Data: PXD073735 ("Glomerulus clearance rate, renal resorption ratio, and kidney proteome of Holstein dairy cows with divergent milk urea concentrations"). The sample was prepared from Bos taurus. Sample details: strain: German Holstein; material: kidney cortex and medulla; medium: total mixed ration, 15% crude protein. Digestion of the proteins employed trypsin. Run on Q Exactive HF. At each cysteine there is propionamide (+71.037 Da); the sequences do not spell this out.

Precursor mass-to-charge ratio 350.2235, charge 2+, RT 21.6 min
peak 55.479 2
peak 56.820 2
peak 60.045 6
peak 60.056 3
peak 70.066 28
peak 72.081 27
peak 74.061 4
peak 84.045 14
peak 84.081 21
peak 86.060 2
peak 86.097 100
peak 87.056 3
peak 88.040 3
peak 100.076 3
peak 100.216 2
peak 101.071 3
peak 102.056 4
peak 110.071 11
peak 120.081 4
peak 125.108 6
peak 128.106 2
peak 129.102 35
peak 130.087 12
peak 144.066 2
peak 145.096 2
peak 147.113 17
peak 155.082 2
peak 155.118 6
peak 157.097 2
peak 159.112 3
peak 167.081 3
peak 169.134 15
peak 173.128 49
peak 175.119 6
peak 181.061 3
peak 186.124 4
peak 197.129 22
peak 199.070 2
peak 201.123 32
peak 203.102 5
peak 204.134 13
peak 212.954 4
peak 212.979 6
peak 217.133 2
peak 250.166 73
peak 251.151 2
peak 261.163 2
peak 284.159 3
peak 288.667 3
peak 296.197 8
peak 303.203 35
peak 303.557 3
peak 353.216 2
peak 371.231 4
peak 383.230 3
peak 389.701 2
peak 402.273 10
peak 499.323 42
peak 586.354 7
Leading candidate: LSPVVGK
Estimated probability: 99%
Mods: none
Formula: C32H58N8O9
Precursor error: -0.3 ppm
Explained intensity: 81%
From protein: Peroxisomal sarcosine oxidase (PIPOX, Q29RU9)
Location: 355-361
Residues whose order the peaks leave open: none
Labelled peaks: y_1 at 147.11 | y_2 at 204.13 | y_3 at 303.20 | y_4 at 402.27 | y_5 at 499.32 | y_5++ at 250.17 | y_6 at 586.35 | b_2 at 201.12 | y_1-H2O at 129.10 | y_1-NH3 at 130.09 | y_2-H2O at 186.12 | a_2 at 173.13 | int(VG) at 157.10 | int(PV-CO) at 169.13 | int(PV) at 197.13 | int(SPV) at 284.16 | int(PVV) at 296.20 | int(PVVG) at 353.22 | int(SPVV) at 383.23 | imm. S at 60.05 | imm. P at 70.07 | imm. V at 72.08 | imm. K-NH3 at 84.08 | imm. L/I at 86.10